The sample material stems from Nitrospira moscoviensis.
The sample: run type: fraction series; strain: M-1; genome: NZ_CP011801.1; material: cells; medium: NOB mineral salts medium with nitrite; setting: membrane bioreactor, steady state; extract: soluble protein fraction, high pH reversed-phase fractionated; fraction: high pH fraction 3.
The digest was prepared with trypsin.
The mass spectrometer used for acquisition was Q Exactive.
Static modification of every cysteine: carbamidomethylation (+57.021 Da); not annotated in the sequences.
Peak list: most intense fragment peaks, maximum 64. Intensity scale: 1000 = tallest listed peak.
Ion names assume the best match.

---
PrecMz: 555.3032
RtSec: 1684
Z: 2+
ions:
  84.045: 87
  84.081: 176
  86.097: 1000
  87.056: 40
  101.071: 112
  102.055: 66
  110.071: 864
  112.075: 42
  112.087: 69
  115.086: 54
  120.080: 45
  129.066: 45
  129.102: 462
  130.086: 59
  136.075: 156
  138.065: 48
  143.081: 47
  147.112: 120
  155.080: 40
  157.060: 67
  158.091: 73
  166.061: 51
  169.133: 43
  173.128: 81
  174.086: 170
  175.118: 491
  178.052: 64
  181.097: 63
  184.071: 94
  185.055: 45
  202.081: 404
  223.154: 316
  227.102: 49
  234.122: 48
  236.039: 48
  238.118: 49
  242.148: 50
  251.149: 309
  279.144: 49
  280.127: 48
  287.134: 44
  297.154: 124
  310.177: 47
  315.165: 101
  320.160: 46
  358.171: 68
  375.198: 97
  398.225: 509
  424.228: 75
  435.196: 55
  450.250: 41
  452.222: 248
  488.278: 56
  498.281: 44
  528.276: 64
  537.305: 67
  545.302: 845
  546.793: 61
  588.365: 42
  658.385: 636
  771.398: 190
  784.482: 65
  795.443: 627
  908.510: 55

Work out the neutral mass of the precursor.
1108.592 Da; that is (m/z − 1.00728) times 2.

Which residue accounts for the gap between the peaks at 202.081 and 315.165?
The match is leucine or isoleucine (L/I): gap 113.084, residue mass 113.084.

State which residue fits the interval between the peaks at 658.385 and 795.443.
That is a gap of 137.058, so it matches histidine (H) (residue mass 137.059).

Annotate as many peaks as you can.
- 86.097: immonium L/I
- 110.071: immonium H
- 545.302: y5+
- 658.385: y6+
- 795.443: y7+
- 398.225: y7++
- 175.118: y1+
- 202.081: b2+
- 223.154: int(IH-CO)
- 251.149: int(IH)
- 452.222: b4+
- 174.086: a2+
- 297.154: b3-H2O+
- 315.165: b3+
- 375.198: y3+
- 184.071: b2-H2O+
- 84.045: immonium E-H2O
- 424.228: a4+
- 158.091: y1-NH3+
- 112.087: immonium R-NH3
- 358.171: y3-NH3+
- 102.055: immonium E
- 528.276: y5-NH3+
- 546.793: prec-NH3++
- 488.278: y4+
- 435.196: b4-NH3+
- 242.148: int(GIA)
- 185.055: b2-NH3+
- 498.281: y9++
- 287.134: y2-NH3+
- 87.056: a1+

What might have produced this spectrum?
NSIHIGIAER
Estimated confidence: confident

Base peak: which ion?
The signal at m/z 86.097 is annotated immonium L/I: the immonium ion of leucine or isoleucine.